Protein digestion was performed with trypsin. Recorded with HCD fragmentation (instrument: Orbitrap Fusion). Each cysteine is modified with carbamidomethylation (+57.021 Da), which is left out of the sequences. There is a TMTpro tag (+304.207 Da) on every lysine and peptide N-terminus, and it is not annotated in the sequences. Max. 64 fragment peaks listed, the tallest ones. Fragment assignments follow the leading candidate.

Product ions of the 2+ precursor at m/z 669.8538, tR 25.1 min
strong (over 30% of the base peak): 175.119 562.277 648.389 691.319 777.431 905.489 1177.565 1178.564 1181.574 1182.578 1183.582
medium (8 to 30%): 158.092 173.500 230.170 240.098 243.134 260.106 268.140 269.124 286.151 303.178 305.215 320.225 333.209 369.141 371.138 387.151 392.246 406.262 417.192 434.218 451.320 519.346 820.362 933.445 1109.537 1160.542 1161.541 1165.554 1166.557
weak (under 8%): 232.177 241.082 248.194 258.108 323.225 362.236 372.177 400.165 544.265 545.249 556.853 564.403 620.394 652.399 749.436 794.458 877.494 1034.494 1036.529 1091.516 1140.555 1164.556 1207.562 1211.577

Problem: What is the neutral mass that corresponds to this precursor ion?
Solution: The calculation (m/z − 1.00728) × 2 returns 1337.693 Da.

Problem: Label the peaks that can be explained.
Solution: 175.119 is y(1)+ +R | 303.178 is y(2)+ +Q | 434.218 is y(3)+ +M | 562.277 is y(4)+ +Q | 691.319 is y(5)+ +E | 820.362 is y(6)+ +E | 933.445 is y(7)+ +I | 406.262 is b(1)+ +T | 519.346 is b(2)+ +I | 648.389 is b(3)+ +E | 777.431 is b(4)+ +E | 905.489 is b(5)+ +Q | 1036.529 is b(6)+ +M | 158.092 is y(1)-NH3+ | 286.151 is y(2)-NH3+ | 417.192 is y(3)-NH3+ | 544.265 is y(4)-H2O+ | 545.249 is y(4)-NH3+ | 620.394 is a(3)+ | 749.436 is a(4)+ | 877.494 is a(5)+ | 369.141 is int. EEQ-H2O | 372.177 is int. IEE | 387.151 is int. EEQ | 305.215 is tag ion

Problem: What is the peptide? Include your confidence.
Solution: {"TIEEQMQR": "very strong"}

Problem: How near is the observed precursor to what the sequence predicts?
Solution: The m/z should be 669.8540 in theory, so the error is -0.3 ppm.

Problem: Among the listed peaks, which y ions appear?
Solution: y1, y2, y3, y4, y5, y6 and y7.

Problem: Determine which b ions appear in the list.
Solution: b1, b2, b3, b4, b5 and b6.

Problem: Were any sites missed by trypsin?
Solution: No.